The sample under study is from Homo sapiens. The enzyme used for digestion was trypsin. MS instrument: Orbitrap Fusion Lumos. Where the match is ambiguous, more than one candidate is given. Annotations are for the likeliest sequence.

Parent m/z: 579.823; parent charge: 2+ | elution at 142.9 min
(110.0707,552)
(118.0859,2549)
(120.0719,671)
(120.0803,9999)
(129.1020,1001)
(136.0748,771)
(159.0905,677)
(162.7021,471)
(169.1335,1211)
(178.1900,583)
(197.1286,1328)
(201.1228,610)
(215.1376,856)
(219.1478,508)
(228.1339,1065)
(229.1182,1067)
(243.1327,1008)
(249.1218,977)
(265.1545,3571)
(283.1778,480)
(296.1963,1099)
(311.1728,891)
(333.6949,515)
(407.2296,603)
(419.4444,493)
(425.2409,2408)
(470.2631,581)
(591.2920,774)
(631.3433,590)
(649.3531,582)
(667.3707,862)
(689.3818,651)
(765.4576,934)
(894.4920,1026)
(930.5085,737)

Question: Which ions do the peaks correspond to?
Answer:
  118.0859 y1
  265.1545 y2
  689.3818 y6
  243.1327 b2
  470.2631 b4
  765.4576 b7
  894.4920 b8
  649.3531 b6-NH3
  215.1376 a2
  169.1335 internal PV-CO
  197.1286 internal PV
  201.1228 internal VE-CO
  228.1339 internal LN
  229.1182 internal VE
  296.1963 internal PVV
  311.1728 internal NPV
  425.2409 internal PVVE
  120.0803 immonium F

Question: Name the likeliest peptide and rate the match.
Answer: ELLNPVVEFV
Certainty: 0.99